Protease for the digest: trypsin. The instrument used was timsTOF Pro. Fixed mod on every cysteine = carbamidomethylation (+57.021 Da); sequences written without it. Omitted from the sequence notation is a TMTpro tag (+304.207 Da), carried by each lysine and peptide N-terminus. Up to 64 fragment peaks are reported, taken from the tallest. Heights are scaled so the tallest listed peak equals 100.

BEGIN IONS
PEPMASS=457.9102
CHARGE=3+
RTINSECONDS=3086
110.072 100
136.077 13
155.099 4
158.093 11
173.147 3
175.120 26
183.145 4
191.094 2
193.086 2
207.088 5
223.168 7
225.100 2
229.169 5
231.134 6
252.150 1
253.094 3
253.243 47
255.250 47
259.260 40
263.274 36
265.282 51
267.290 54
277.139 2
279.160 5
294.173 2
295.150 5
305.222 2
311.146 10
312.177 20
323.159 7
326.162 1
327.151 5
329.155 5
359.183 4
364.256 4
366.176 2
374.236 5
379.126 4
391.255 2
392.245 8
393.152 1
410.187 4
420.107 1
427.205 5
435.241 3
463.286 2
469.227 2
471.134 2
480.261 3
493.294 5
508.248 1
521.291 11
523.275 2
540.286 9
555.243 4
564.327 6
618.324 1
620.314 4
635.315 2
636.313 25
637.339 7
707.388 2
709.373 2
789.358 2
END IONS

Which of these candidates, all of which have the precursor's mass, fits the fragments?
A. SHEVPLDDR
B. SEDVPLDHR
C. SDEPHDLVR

SEDVPLDHR, choice B.

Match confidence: 0.99
Identified fragments:
* 110.072 = immonium H
* 158.093 = y1-NH3
* 175.120 = y1
* 295.150 = y2-NH3
* 312.177 = y2
* 366.176 = LDH internal
* 392.245 = b1
* 427.205 = y3
* 493.294 = a2
* 521.291 = b2
* 540.286 = y4
* 620.314 = y5-NH3
* 636.313 = b3
* 637.339 = y5